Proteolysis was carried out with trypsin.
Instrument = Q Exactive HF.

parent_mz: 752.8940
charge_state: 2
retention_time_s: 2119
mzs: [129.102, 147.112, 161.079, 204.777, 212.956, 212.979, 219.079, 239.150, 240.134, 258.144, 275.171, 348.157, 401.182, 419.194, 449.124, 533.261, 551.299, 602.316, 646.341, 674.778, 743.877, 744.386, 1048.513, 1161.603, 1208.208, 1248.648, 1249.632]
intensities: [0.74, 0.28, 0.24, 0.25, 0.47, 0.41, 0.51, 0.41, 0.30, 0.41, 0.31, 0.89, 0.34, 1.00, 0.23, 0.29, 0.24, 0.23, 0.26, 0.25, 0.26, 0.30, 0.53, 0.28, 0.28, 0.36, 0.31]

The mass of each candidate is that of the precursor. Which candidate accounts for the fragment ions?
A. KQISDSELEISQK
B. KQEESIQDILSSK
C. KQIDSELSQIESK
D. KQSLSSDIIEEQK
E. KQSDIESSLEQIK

KQSLSSDIIEEQK, labeled D.

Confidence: 99%
Assignments: 129.10 (y1-H2O), 147.11 (y1), 239.15 (b2-H2O), 240.13 (b2-NH3), 258.14 (y2-NH3), 275.17 (y2), 533.26 (y4), 551.30 (b10(2+)), 646.34 (y5), 743.88 (parent-H2O(2+)), 744.39 (parent-NH3(2+)), 1048.51 (y9), 1161.60 (y10), 1248.65 (y11)